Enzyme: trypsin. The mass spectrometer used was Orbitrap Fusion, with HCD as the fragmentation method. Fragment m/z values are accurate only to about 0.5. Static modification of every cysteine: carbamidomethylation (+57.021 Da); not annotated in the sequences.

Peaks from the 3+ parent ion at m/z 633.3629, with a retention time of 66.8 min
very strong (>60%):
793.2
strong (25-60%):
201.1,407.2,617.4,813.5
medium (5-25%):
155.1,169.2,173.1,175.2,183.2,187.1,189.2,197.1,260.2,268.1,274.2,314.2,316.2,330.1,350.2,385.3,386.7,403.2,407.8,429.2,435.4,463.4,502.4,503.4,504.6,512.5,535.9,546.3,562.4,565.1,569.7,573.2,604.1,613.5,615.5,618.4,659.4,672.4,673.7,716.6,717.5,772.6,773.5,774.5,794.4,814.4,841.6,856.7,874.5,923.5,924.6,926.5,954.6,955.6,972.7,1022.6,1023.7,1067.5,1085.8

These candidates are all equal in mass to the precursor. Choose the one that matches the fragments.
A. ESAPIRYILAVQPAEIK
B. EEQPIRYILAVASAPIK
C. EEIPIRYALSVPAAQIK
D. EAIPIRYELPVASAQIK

The answer is D. The b and y ion matches total 3 for A, 4 for B, 8 for C and 13 for D.

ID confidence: very strong
Matched peaks:
- 793.2: y14^2
- 407.2: y8^2
- 617.4: y6
- 813.5: y8
- 201.1: b2
- 1067.5: b9-18
- 618.4: y6 M+1
- 546.3: y5
- 814.4: y8 M+1
- 260.2: y2
- 173.1: a2
- 314.2: b3
- 926.5: y9